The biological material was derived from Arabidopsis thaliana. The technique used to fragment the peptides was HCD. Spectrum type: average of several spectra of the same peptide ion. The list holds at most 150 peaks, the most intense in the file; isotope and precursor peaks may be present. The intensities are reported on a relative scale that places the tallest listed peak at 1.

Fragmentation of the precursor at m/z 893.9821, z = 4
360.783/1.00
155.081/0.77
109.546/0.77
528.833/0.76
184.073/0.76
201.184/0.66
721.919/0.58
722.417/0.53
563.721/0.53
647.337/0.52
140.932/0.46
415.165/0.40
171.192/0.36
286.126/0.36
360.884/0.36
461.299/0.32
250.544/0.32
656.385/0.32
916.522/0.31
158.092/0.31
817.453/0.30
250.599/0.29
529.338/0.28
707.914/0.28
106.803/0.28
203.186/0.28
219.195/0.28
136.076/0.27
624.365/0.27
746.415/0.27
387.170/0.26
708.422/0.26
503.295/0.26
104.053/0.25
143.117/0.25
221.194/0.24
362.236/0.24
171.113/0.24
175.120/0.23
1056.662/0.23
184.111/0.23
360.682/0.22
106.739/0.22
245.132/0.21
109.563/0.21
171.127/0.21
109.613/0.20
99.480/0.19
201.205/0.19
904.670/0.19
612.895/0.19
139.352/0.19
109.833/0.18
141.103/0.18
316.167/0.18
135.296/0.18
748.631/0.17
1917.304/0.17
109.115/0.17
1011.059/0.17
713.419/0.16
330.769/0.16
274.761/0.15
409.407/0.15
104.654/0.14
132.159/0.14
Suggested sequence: [+304.2054]-GVYK[+304.2054]PASMPFTPGMEAVGEVVAVGSGLTGR, probability 0.90
Mods: an iTRAQ 8-plex tag on the N-terminus and an iTRAQ 8-plex tag on K4
Elemental formula: C145[13C]14H258N40[15N]2O46S2
Calculated mass: 3571.8992 Da
Residues whose order the peaks leave open: P5-A6, P9-V20, G24-S25, G26-G29
Interpreted peaks: y1 175.120, y5 503.295, y7 647.337, y8 746.415, y9 817.453, y10 916.522, b1 362.236, b2 461.299, b3 624.365, b4 1056.662, b4++ 528.833, b6++ 612.895, b7++ 656.385, b8++ 721.919, y1-NH3 158.092, y3-NH3 316.167, b8-NH3++ 713.419, internal PGM 286.126, internal PASM 387.170, internal PGME 415.165, imm. M 104.053, imm. Y 136.076, b4++ iso1 529.338, b8++ iso1 722.417